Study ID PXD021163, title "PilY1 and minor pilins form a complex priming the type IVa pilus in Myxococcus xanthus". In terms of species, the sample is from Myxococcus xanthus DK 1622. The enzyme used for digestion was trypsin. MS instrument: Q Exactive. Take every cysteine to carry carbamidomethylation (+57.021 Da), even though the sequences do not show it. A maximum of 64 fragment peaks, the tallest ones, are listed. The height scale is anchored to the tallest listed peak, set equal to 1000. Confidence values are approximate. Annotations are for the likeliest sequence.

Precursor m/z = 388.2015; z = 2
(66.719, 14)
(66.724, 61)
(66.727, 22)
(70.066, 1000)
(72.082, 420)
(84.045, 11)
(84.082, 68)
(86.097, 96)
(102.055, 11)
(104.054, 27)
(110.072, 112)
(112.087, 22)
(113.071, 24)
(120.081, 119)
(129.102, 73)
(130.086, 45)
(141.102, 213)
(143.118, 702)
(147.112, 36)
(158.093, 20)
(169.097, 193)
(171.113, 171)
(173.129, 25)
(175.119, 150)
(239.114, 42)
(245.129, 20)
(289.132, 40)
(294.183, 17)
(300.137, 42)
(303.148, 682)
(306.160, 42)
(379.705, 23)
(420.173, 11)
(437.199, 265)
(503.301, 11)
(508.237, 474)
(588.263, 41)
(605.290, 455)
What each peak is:
| m/z | ion |
|---|---|
| 175.119 | y1 |
| 306.160 | y2 |
| 437.199 | y3 |
| 508.237 | y4 |
| 605.290 | y5 |
| 303.148 | y5²⁺ |
| 171.113 | b2 |
| 158.093 | y1-NH3 |
| 289.132 | y2-NH3 |
| 420.173 | y3-NH3 |
| 588.263 | y5-NH3 |
| 143.118 | a2 |
| 141.102 | int(PA-CO) |
| 169.097 | int(PA) |
| 300.137 | int(PAM) |
| 70.066 | imm. P |
| 72.082 | imm. V |
| 104.054 | imm. M |
| 112.087 | imm. R-NH3 |
Putative IDs:
1. AVPAMMR (confident, 99%)
Mods: none
Elemental formula: C32H58N10O8S2
Error: +0.5 ppm
Intensity explained: 86%
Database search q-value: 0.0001
Protein's organism: Myxococcus xanthus
Observed mass: 774.388 Da
Residues whose order the peaks leave open: A1-V2